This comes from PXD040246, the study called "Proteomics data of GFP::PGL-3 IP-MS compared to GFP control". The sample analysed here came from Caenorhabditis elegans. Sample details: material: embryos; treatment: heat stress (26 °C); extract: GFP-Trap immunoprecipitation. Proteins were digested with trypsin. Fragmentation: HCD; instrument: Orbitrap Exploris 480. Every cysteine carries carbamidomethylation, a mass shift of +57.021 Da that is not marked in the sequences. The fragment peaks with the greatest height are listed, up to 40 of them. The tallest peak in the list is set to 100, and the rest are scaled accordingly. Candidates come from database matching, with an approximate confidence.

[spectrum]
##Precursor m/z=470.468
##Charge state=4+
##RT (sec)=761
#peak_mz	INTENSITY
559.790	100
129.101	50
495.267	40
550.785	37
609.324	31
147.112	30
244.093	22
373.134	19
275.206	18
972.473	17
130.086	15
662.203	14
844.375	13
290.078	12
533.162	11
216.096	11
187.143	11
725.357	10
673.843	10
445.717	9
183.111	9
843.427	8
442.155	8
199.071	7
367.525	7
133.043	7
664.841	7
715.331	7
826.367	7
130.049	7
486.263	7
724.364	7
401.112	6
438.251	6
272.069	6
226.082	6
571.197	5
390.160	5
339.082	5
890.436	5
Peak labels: y1 +K = 147.112, y2 +K = 275.206, y7^2+ = 438.251, y8^2+ +N = 495.267, y9^2+ +E = 559.790, y10^2+ +V = 609.324, y11^2+ +E = 673.843, b2 +NE = 244.093, b3 +E = 373.134, b4 +C = 533.162, b5 +E = 662.203, y1-18 = 129.101, y1-17 = 130.086, y8-18^2+ = 486.263, y9-18^2+ = 550.785, y11-18^2+ = 664.841, b2-18 = 226.082, a2 = 216.096, internal EC-18 = 272.069, internal EC = 290.078, Imm-C(cam) = 133.043
Possible identities: {"NEECEVENDRISEKK": 0.99}
Formula: C74H123N23O32S
Calculated mass: 1877.8425 Da
Intensity explained: 75%
Order taken from the database: N1-E2, D9-E13